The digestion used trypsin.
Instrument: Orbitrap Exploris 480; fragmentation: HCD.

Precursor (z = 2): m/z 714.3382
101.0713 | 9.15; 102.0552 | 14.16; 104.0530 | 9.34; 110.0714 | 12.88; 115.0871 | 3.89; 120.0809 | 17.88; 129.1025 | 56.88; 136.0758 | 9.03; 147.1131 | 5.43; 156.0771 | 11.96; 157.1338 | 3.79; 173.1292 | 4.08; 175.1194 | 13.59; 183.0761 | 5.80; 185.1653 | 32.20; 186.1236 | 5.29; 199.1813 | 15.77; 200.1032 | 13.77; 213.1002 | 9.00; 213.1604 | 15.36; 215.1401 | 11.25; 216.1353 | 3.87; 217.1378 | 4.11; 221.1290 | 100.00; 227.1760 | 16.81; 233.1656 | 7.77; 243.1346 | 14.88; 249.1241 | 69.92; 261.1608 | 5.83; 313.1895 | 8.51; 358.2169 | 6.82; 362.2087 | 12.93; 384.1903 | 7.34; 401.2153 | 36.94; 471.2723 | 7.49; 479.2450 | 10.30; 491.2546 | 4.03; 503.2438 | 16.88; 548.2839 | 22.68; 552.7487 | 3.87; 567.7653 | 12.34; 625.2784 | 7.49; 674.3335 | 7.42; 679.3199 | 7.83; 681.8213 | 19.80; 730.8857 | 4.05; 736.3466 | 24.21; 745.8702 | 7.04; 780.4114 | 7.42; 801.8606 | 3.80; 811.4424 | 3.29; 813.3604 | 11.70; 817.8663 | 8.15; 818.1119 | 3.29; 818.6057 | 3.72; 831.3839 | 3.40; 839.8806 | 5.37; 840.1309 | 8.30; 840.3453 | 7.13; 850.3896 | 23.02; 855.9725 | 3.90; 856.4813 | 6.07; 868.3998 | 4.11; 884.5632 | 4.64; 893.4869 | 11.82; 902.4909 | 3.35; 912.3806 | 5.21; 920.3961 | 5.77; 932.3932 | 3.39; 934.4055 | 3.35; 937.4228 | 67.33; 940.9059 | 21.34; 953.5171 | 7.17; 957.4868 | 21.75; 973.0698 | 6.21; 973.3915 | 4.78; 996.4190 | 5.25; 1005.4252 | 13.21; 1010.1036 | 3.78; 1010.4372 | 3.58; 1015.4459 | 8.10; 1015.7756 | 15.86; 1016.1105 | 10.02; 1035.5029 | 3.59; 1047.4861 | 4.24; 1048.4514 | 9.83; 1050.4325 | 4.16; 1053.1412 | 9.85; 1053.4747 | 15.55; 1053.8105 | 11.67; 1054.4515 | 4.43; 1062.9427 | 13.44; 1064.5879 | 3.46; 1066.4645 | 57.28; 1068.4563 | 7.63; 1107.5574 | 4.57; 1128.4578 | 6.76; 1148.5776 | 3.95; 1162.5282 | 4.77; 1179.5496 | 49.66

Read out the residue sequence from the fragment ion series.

In neutral form, the 2+ precursor at m/z 714.3382 has a mass of 1426.662 Da.

From a start of water plus a proton (19.018), the y ions read from the C-terminal end:
y1 175.1194: +156.1016 = R
y3 401.2153: +226.0959 = perhaps E + P (order unknown)
y4 548.2839: +147.0686 = F
y5 679.3199: +131.0360 = M
y6 736.3466: +57.0267 = G
y7 850.3896: +114.0430 = N
y8 937.4228: +87.0332 = S
y9 1066.4645: +129.0417 = E
y10 1179.5496: +113.0851 = L/I
Beyond the last y ion, up to the whole peptide (MH+): 248.12 = perhaps F + T (order unknown)

Reading from the N-terminal end, the b series starts at a proton (1.007):
b2 249.1241: +248.1168 = perhaps F + T (order unknown)
b3 362.2087: +113.0846 = L/I
b4 491.2546: +129.0459 = E

Combined: [gap 248.1168]LESNGMF[gap 226.0959]R. These steps give only the mass of each gap. Read L as L or I.

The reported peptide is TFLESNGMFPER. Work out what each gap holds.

248.1168 Da is TF, whose residues add up to 248.116.
226.0959 Da is PE, whose residues add up to 226.095.
Total: 1426.655 Da calculated, 1426.662 Da from the precursor.

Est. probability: 99%
Peak labels: 175.1194 [y1 +R], 401.2153 [y3 +PE], 548.2839 [y4 +F], 679.3199 [y5 +M], 736.3466 [y6 +G], 850.3896 [y7 +N], 937.4228 [y8 +S], 1066.4645 [y9 +E], 1179.5496 [y10 +L], 249.1241 [b2 +TF], 362.2087 [b3 +L], 491.2546 [b4 +E], 384.1903 [y3-NH3], 920.3961 [y8-NH3], 1048.4514 [y9-H2O], 1162.5282 [y10-NH3], 1010.4372 [b9-NH3], 221.1290 [a2], 215.1401 [internal-LE-CO], 233.1656 [internal-FL-CO], 243.1346 [internal-LE], 261.1608 [internal-FL], 102.0552 [immonium E], 104.0530 [immonium M], 120.0809 [immonium F]